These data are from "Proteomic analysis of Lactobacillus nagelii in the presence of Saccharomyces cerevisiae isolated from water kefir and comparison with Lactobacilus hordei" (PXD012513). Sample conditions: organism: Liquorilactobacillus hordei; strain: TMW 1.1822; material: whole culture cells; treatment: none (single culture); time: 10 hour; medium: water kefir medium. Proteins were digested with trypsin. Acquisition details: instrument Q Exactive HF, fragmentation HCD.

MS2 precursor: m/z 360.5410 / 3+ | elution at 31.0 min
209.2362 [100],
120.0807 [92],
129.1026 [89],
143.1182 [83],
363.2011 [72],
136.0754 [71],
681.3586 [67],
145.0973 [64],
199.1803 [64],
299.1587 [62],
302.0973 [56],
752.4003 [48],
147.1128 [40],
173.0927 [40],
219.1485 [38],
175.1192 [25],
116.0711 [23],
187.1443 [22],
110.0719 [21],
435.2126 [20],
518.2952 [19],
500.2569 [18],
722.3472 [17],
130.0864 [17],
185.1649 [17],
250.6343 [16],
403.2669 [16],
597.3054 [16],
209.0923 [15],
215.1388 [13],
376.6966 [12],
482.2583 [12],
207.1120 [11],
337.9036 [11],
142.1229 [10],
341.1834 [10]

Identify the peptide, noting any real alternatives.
{"ILTAYDKQK": 0.99}

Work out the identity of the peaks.
129.10 y1-H2O | 130.09 y1-NH3 | 136.08 immonium Y | 147.11 y1 | 199.18 a2 | 341.18 y5^2 | 403.27 y3 | 518.30 y4 | 681.36 y5 | 752.40 y6

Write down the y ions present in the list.
y1, y3, y4, y5 and y6.